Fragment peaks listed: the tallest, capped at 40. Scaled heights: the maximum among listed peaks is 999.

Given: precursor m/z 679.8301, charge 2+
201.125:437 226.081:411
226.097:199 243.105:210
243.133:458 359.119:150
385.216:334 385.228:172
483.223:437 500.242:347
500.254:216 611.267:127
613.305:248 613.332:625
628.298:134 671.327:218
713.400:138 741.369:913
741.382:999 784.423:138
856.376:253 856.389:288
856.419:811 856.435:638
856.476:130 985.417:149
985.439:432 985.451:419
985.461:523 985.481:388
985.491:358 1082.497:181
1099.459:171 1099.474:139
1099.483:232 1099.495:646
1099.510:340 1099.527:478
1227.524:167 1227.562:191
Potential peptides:
1. DIRDIQDENQL	confident, 99%
Formula: C55H91N17O23
Monoisotopic mass: 1357.6474 Da
Intensity explained: 46%
Species: Homo sapiens
Assignments: 201.125 is a2, 243.133 is y2-NH3, 359.119 is internal-DEN, 385.216 is b3, 483.223 is b4-NH3, 500.242 is b4, 613.305 is y10-H2O 2+, 613.332 is b5, 671.327 is precursor-NH3 2+, 741.382 is b6, 856.419 is b7, 985.461 is b8, 1099.495 is b9, 1227.562 is b10

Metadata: Taxon: Homo sapiens. Sample conditions: run type: fraction series; strain: IHW09004; material: HLA-homozygous B lymphoblastoid cells; medium: RPMI with 15% fetal bovine serum and sodium pyruvate; extract: HLA-DQ-bound peptides (SPVL3 antibody affinity eluate); fraction: RP-HPLC fraction 19. Take into account that no protease digestion was applied to these peptides. Measurements were performed with TripleTOF 5600 as the instrument.